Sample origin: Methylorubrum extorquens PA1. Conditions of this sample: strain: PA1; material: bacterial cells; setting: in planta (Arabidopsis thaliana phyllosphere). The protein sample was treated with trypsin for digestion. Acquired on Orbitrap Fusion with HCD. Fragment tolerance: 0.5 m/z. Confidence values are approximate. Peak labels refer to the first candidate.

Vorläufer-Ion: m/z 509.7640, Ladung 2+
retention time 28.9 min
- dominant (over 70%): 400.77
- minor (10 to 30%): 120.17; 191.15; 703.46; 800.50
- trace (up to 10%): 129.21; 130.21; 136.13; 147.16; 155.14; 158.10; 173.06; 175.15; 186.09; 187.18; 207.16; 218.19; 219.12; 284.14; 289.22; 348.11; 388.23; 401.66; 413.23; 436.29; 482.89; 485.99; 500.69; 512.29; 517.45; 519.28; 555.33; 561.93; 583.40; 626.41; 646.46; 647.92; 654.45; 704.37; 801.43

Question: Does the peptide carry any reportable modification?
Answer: No, there is none to report.

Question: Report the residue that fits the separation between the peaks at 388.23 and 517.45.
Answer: Peak-to-peak difference 129.22; matches glutamate (E), residue mass 129.04.

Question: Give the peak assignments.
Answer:
129.21	y1-H2O
147.16	y1
191.15	a2
218.19	y2
219.12	b2
289.22	y3
388.23	y4
400.77	y8 2+
517.45	y5
646.46	y6
703.46	y7
704.37	y7 13C
800.50	y8
801.43	b8

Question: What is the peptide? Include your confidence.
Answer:
- FAPGEEVAAK (prob. 99%)

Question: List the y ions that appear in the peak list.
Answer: y1, y2, y3, y4, y5, y6, y7 and y8.